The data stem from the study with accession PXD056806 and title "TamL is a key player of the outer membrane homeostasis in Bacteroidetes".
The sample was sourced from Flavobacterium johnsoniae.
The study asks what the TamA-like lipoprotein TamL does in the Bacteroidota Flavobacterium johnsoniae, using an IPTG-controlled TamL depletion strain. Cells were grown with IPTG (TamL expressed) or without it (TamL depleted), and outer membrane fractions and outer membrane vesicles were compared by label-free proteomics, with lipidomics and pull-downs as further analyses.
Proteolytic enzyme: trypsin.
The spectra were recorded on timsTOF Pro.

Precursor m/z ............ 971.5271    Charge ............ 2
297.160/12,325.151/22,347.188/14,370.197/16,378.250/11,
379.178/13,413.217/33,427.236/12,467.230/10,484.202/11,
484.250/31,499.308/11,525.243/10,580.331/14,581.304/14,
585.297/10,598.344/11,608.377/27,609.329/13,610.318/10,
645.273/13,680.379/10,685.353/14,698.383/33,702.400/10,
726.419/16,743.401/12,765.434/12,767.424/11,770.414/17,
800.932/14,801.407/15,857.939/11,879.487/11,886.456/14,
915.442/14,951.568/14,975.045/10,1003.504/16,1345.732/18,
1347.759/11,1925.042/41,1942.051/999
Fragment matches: y(3) +EAK (347.188); y(6) +ELL (702.400); y(9) +EGD (1003.504); y(12) +TIK (1345.732); y(14)++ +AI (765.434); y(15)++ +A (800.932); b(5) (413.217); b(6) +A (484.250); b(8) +IT (698.383); b(14)++ (685.353); b(4)-NH3 (325.151); b(6)-NH3 (467.230); b(8)-H2O (680.379); parent (1942.051)
ID: ANGVAAITIKEGDELLEAK (confidence 90%)
Modifications: none
Formula: C84H144N22O30
Calculated monoisotopic mass: 1941.0419 Da
Matched intensity: 75%
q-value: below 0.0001
Species: Flavobacterium johnsoniae
Observed mass: 1941.040 Da
Stretches of unproven order: A1-V4, I9-K10, E11-D13, E17-K19